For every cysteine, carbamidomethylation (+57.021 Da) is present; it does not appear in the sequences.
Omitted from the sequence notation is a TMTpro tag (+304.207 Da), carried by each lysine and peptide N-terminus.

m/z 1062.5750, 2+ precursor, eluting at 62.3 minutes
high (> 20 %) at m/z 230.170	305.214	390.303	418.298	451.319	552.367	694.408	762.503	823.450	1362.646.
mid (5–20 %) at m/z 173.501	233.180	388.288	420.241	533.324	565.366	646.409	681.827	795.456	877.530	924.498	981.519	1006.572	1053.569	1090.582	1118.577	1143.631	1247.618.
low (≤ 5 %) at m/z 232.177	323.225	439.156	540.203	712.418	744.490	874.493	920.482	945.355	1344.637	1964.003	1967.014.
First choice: LFEETGHEDPITK (secure, 99%)
Modified residues: only the fixed ones | Theoretical neutral mass: 2123.1396 Da | Error: -1.9 ppm | Protein: Prolyl endopeptidase-like (Prepl, Q5HZA6) | Residues: 426-438 | Observed mass: 2123.135 Da | Order taken from the database: P10-I11
Peak identities: whole tag at 305.214, a1 at 390.303, b1 at 418.298, GHED internal at 439.156, y1 at 451.319, y2 at 552.367, b2 at 565.366, b9++ at 681.827, b3 at 694.408, y4-H2O at 744.490, y4 at 762.503, a4 at 795.456, b4 at 823.450, y5 at 877.530, b5 at 924.498, b6 at 981.519, y6 at 1006.572, prec-H2O++ at 1053.569, a7 at 1090.582, b7 at 1118.577, y7 at 1143.631, b8 at 1247.618, b9-H2O at 1344.637, b9 at 1362.646

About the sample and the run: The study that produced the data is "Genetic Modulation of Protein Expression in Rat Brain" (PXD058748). Species: Rattus norvegicus. Experimental condition: material: whole brain. Proteolysis: trypsin. For these measurements the instrument was Orbitrap Fusion and fragmentation was done by HCD.